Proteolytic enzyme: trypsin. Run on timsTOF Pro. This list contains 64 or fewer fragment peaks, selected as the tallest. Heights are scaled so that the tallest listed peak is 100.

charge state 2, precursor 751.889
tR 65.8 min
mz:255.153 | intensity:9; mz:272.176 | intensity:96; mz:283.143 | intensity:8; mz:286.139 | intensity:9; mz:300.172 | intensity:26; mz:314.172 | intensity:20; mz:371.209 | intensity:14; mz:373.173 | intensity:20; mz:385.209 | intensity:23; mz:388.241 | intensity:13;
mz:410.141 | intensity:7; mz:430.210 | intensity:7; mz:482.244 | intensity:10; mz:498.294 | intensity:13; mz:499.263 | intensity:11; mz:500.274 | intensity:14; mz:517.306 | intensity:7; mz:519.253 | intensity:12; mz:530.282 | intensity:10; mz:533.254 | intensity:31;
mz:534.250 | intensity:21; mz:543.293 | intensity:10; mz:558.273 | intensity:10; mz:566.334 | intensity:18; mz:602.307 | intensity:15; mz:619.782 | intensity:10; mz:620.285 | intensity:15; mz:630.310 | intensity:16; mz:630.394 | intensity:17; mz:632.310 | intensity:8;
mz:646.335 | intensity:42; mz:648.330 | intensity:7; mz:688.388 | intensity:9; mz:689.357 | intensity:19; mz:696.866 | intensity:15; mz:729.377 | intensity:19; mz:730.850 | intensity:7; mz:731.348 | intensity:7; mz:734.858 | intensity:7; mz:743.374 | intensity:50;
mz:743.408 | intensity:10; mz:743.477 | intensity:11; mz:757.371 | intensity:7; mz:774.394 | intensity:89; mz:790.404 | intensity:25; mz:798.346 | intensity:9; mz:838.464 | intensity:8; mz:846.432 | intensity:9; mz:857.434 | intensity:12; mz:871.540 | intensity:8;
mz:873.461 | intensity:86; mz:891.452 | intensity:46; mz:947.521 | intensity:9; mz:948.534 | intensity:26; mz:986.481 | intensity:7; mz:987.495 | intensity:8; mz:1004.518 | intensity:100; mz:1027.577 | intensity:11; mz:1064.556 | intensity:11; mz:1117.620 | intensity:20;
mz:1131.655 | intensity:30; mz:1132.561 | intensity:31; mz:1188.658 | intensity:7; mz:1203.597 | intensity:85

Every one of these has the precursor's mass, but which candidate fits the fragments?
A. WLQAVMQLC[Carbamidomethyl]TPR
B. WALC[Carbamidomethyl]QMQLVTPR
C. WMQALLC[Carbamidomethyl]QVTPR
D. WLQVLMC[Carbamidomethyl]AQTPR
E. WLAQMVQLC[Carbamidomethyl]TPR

E, peptide WLAQMVQLC[Carbamidomethyl]TPR. The number of matched b and y ions is 11 for A, 3 for B, 3 for C, 4 for D and 15 for E.

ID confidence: secure
Annotation:
- y8, 1004.518
- y2, 272.176
- y6, 774.394
- y7, 873.461
- y10, 1203.597
- prec-NH3++, 743.374
- y5, 646.335
- y4, 533.254
- y9, 1132.561
- b2, 300.172
- b6, 729.377
- b5, 630.310
- y10++, 602.307
- b3, 371.209
- b7, 857.434
- b4, 499.263
- y9-NH3++, 558.273
- b4-NH3, 482.244
- AQMV internal, 430.210
- y6-NH3, 757.371
- y8-H2O, 986.481